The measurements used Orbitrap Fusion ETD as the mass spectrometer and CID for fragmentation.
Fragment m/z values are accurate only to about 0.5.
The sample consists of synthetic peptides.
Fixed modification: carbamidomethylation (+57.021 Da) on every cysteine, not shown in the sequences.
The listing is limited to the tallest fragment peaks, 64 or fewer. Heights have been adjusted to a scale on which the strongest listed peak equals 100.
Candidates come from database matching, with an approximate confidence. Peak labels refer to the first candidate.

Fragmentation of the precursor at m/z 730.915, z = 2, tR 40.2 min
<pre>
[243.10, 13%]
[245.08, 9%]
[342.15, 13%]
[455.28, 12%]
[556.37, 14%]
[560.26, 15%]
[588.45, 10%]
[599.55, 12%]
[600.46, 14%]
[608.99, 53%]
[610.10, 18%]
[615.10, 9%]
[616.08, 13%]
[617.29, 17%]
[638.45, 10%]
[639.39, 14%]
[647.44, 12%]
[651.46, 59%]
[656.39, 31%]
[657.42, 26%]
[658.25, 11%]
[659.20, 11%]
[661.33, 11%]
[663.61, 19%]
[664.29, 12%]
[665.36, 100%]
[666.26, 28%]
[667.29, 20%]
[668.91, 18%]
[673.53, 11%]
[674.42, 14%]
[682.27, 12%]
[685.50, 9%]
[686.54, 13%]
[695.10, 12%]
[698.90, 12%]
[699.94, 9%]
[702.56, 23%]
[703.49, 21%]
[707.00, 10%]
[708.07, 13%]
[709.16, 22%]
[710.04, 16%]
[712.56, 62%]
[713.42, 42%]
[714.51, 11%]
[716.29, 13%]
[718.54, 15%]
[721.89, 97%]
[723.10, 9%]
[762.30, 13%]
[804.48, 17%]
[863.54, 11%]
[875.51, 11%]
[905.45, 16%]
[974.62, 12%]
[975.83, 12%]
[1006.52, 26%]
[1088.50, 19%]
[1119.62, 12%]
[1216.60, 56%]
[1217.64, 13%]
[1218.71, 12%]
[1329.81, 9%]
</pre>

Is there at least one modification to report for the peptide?
Nope.

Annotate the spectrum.
243.10 b(2); 245.08 y(2); 342.15 b(3); 455.28 b(4); 556.37 b(5); 560.26 y(10) 2+; 588.45 y(5); 608.99 b(11) 2+; 639.39 b(6)-H2O; 665.36 b(12) 2+ or y(12)-H2O 2+; 674.42 y(12) 2+; 721.89 prec-H2O 2+; 804.48 y(7); 905.45 y(8); 1006.52 y(9); 1088.50 b(10); 1119.62 y(10); 1216.60 b(11); 1217.64 b(11) isotope; 1218.71 y(11)

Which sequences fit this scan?
1. IEVLTTTDSQKLL 99%

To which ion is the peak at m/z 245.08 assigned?
The peak at m/z 245.08 is y(2): the last 2 residues (LL), charge 1+.

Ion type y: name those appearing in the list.
y2, y5, y7, y8, y9, y10, y11 and y12.

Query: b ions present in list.
b2, b3, b4, b5, b10 and b11.